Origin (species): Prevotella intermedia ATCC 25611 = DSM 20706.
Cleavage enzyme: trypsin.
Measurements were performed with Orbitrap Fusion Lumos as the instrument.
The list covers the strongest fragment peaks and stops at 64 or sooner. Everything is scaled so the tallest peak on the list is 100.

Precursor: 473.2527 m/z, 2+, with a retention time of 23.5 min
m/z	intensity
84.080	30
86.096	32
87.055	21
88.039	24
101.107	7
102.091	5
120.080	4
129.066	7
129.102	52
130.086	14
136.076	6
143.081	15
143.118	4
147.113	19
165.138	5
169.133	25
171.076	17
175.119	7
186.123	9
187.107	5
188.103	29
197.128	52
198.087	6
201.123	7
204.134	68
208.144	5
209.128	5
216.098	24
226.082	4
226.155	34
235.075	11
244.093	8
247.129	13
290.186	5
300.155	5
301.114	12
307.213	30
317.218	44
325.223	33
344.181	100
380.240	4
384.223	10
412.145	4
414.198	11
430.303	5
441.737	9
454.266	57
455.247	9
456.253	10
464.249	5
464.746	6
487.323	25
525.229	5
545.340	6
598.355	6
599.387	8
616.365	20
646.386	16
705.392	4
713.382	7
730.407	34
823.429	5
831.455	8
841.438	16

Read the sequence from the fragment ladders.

The precursor ion (m/z 473.2527, charge 2+) has a neutral mass of 944.491 Da.

y series, read from the C-terminus, beginning at water plus a proton (19.018):
y1 147.113: +128.095 = K
y2 204.134: +57.021 = G
y3 317.218: +113.084 = L/I
y4 430.303: +113.085 = L/I
y5 487.323: +57.020 = G
y6 616.365: +129.042 = E
y7 730.407: +114.042 = N
y8 831.455: +101.048 = T
The gap from the last y ion to the whole peptide (MH+) is 114.04, which corresponds to N

Peptide matched to the spectrum: NTNEGIIGK, computed mass 944.493 Da. The steps do not tell L from I, so the letters chosen there are not shown by the ladders.

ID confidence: 0.99
Matched peaks: 84.08 (imm K-NH3), 86.10 (imm L/I), 87.06 (a1), 101.11 (imm K), 129.10 (y1-H2O), 130.09 (y1-NH3), 147.11 (y1), 186.12 (y2-H2O), 187.11 (y2-NH3), 188.10 (a2), 198.09 (b2-H2O), 204.13 (y2), 216.10 (b2), 300.16 (internal EGI), 301.11 (internal NEG), 317.22 (y3), 414.20 (internal NEGI), 430.30 (y4), 464.25 (prec-H2O^2+), 464.75 (prec-H2O^2+ M+1), 487.32 (y5), 598.36 (y6-H2O), 616.37 (y6), 713.38 (y7-NH3), 730.41 (y7), 831.46 (y8)